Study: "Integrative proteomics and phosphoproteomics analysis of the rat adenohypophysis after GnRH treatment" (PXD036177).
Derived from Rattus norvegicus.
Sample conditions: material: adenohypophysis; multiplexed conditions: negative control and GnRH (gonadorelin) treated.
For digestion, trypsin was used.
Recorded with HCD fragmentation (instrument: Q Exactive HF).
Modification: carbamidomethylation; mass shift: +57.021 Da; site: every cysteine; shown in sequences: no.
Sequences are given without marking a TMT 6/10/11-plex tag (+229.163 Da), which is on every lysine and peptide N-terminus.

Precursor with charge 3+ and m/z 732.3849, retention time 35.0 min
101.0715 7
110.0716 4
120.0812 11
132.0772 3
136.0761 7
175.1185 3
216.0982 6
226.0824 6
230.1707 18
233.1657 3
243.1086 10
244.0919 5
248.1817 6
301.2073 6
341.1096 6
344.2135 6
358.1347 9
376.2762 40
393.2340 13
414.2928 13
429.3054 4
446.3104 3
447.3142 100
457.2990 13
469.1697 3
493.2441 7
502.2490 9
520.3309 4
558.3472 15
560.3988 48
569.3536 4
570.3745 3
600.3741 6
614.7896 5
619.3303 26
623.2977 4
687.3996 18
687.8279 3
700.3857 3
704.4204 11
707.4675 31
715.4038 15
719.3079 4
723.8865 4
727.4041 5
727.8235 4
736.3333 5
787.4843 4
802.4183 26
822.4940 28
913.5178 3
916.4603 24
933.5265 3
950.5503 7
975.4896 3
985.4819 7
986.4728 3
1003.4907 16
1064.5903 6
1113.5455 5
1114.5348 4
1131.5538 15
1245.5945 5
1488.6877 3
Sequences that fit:
  NLTEDNSQNQDFIAK - 0.99
Molecular formula: C88[13C]8H153N23[15N]2O33
Calculated monoisotopic mass: 2194.1272 Da
Precursor error: +2.6 ppm
Bond coverage: 13 of 14
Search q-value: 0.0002
Source protein: Ataxin-10 (Atxn10, Q9ER24)
Species: Rattus norvegicus
Measured neutral mass: 2194.133 Da
Residues the ladder does not order: E4-D5
Fragment annotation:
ion	m/z
imm(Q)	101.0715
imm(F)	120.0812
SQ internal	216.0982
cleaved tag	230.1707
QN internal	243.1086
QD internal	244.0919
b1+	344.2135
NQD internal	358.1347
y1+	376.2762
a2+	429.3054
y2+	447.3142
b2+	457.2990
b3+	558.3472
y3+	560.3988
y4+	707.4675
b5+	802.4183
y5+	822.4940
b6+	916.4603
y6-NH3+	933.5265
y6+	950.5503
b7-H2O+	985.4819
b7-NH3+	986.4728
b7+	1003.4907
y7+	1064.5903
b8-H2O+	1113.5455
b8-NH3+	1114.5348
b8+	1131.5538
b9+	1245.5945
b11+	1488.6877